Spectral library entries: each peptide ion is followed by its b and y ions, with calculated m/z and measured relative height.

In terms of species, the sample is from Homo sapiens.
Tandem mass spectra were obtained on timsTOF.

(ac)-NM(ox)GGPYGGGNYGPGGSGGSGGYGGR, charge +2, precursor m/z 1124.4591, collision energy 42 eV
289.162	907	y(3)+
361.118	632	b(3)+
418.139	571	b(4)+
509.247	999	y(5)+
566.268	398	y(6)+
678.255	591	b(6)+
710.322	816	y(8)+
735.277	520	b(7)+
911.397	764	y(11)+
963.362	571	b(10)+
1065.471	591	y(13)+
1122.492	438	y(14)+
1126.426	530	b(11)+
1183.447	449	b(12)+
1399.599	591	y(16)+
1456.620	866	y(17)+
1513.641	703	y(18)+
1570.663	764	y(19)+

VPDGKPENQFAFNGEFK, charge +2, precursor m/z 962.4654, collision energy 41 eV
497.272	999	b(5)+
741.357	656	y(6)+
812.394	835	y(7)+
965.469	671	b(9)+
1087.521	745	y(9)+
1555.754	701	y(13)+

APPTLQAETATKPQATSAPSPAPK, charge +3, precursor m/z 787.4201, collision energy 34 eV
367.198	778	b(4)+
480.282	678	b(5)+
527.780	442	y(11)++
576.306	963	y(12)++
596.340	207	y(6)+
608.340	250	b(6)+
653.854	714	b(13)++
667.377	578	y(7)+
679.377	514	b(7)+
726.396	999	y(15)++
753.402	778	b(15)++
754.409	535	y(8)+
808.420	278	b(8)+
841.441	549	y(17)++
876.960	906	y(18)++
909.468	342	b(9)+
940.989	699	y(19)++
997.531	806	y(20)++
1054.553	328	y(11)+
1096.582	714	y(22)++
1151.605	385	y(12)+
1209.647	407	b(12)+
1380.748	300	y(14)+